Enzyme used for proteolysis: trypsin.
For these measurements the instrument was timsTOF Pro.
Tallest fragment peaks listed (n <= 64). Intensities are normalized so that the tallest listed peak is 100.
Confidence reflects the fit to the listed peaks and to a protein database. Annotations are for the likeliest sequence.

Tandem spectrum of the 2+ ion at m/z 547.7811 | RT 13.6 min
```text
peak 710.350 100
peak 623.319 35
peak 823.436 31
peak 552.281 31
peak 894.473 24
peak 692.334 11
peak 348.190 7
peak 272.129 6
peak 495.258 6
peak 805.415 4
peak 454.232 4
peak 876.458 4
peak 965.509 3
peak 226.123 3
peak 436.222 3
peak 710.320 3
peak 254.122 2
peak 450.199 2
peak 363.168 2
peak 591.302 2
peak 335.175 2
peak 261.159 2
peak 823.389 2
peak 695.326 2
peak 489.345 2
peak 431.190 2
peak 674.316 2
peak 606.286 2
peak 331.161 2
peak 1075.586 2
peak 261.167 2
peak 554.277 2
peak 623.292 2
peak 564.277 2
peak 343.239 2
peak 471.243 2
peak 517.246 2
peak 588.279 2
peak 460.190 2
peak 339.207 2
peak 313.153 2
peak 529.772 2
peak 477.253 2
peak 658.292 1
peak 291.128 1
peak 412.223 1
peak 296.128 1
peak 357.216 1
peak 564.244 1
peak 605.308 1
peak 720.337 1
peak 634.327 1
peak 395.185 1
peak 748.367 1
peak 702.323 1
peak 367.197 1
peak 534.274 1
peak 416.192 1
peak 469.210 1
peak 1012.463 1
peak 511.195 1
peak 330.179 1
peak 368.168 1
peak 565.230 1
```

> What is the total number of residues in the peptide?
It contains 11 residues.

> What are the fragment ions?
- y2 +NK, 261.159
- y3 +S, 348.190
- y4 +F, 495.258
- y5 +G, 552.281
- y6 +A, 623.319
- y7 +S, 710.350
- y8 +L, 823.436
- y8++, 412.223
- y9 +A, 894.473
- y10 +A, 965.509
- b3 +EAA, 272.129
- y3-H2O, 330.179
- y3-NH3, 331.161
- y4-H2O, 477.253
- y5-H2O, 534.274
- y6-H2O, 605.308
- y6-NH3, 606.286
- y7-H2O, 692.334
- y9-H2O, 876.458
- b4-H2O, 367.197
- b5-H2O, 454.232
- SAGF internal, 363.168

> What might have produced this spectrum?
EAALSAGFSNK (0.99)

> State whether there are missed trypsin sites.
It has none.

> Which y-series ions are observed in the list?
y2, y3, y4, y5, y6, y7, y8, y9 and y10.

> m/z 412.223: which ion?
The peak at m/z 412.223 comes from y8++, that is, the last 8 residues (LSAGFSNK), charge 2+.